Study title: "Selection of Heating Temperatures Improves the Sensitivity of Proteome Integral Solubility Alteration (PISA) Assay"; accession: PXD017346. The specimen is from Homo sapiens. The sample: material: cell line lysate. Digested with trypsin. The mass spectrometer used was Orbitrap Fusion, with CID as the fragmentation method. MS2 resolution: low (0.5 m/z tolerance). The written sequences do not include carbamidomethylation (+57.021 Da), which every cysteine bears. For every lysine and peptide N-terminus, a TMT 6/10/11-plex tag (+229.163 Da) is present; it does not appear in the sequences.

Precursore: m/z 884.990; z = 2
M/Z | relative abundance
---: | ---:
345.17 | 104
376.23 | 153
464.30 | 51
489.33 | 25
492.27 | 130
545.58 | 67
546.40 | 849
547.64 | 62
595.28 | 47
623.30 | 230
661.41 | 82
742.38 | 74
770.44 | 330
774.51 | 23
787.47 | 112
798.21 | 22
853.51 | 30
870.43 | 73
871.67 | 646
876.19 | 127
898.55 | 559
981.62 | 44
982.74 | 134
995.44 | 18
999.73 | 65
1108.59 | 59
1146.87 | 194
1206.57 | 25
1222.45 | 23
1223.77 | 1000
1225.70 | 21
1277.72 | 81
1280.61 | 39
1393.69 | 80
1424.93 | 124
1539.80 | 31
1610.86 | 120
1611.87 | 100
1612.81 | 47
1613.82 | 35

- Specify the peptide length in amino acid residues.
  11 residues in total.

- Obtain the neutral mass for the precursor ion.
  1767.965 Da, obtained as 2 × (m/z − 1.00728).

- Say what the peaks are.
  b1: 345.17
y1: 376.23
a2: 464.30
y2: 489.33
b2: 492.27
y3: 546.40
a3: 595.28
b3: 623.30
y4: 661.41
a4: 742.38
b4: 770.44
y5: 774.51
y6-18: 853.51
a5: 870.43
y6: 871.67
precursor-18^2: 876.19
b5: 898.55
y7-18: 981.62
b6: 995.44
y7: 999.73
b7: 1108.59
y8: 1146.87
b8-17: 1206.57
b8: 1223.77
y9: 1277.72
b9: 1280.61
b10: 1393.69
y10: 1424.93

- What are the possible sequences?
  DFMFQPLDGLK
Certainty: secure
Also possible: none in contention

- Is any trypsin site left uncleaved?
  No, none.

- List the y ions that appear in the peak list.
  y1, y2, y3, y4, y5, y6, y7, y8, y9 and y10.

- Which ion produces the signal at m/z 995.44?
  m/z: 995.44 | Ion: b6 | Description: the first 6 residues (DFMFQP), charge 1+

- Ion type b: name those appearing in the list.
  b1, b2, b3, b4, b5, b6, b7, b8, b9 and b10.